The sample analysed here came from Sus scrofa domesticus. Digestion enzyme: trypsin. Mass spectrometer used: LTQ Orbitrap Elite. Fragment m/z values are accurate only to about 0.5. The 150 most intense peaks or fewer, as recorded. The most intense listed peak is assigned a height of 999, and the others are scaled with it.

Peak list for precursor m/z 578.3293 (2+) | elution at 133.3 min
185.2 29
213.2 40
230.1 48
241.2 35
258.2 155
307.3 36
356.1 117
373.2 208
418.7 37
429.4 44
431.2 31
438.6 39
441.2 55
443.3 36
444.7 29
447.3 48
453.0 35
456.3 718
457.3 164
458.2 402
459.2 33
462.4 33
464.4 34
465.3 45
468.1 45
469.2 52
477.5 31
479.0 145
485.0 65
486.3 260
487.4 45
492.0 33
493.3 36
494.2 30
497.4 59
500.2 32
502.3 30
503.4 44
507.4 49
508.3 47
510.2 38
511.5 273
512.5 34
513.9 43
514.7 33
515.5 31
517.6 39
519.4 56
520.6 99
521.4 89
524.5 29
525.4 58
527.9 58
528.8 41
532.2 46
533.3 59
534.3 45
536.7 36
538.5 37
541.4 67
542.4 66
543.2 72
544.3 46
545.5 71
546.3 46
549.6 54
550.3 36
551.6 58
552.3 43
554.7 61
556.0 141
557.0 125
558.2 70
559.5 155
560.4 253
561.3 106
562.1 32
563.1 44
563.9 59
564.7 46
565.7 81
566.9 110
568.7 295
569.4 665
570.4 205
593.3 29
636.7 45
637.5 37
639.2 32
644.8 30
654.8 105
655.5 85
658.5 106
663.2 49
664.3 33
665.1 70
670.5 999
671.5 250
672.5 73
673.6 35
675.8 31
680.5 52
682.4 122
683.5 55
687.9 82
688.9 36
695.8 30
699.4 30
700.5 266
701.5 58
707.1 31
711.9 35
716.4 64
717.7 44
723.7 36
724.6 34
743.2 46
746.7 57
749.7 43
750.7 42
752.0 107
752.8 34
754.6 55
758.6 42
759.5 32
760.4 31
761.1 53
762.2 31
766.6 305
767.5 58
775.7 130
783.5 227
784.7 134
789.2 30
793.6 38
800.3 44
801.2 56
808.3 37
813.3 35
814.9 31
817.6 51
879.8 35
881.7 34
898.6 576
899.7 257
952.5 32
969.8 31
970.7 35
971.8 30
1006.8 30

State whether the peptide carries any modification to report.
No, none to report.

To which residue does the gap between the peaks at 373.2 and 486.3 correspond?
gap=113.1; residue=leucine or isoleucine (L/I); residue mass=113.1

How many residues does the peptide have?
The peptide has 10 residues.

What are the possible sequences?
- WADITLPALR, probability 0.99

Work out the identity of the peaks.
456.3 = y4, 670.5 = y6 +TL, 783.5 = y7 +I, 898.6 = y8 +D, 258.2 = b2 +WA, 373.2 = b3 +D, 486.3 = b4 +I, 700.5 = b6 +TL, 682.4 = b6-H2O, 230.1 = a2, 458.2 = a4, 457.3 = y4 isotope, 487.4 = b4 isotope, 671.5 = y6 isotope, 683.5 = b6-H2O isotope, 701.5 = b6 isotope, 784.7 = y7 isotope, 899.7 = y8 isotope

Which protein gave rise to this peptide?
Epiplakin (A0A8D0NKH7), residues 880 to 889 (other genes whose proteins hold it: 5).

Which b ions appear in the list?
b2, b3, b4 and b6.